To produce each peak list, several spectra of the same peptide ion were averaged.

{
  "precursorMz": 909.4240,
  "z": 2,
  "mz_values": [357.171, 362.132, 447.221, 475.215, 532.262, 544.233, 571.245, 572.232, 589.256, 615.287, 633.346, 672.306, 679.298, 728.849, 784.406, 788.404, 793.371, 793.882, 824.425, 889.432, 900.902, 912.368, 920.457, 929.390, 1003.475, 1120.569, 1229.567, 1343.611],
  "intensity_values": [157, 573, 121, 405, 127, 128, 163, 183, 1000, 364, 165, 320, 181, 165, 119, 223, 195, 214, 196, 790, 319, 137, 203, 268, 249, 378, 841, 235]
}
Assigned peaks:
589.256: b5
1229.567: y10
889.432: y7
362.132: b3
475.215: b4
615.287: y10++
672.306: y11++
900.902: parent-NH3++
929.390: b8
1003.475: y8
1343.611: y11
793.882: y13++ iso1
793.371: y13++
572.232: b5-NH3
679.298: y5
728.849: y12++
571.245: b5-H2O
357.171: int(EIN)
912.368: b8-NH3
532.262: y4
447.221: a4
Top hit: TMEINPENPIM[Oxidation]DELR [almost certain, 99%]
PTMs: oxidation on M11
Molecular formula: C75H124N20O28S2
Intensity explained: 83%
Backbone bonds with an ion: 8 of 14

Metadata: Sample origin: Zea mays. Fragmentation was carried out by CID.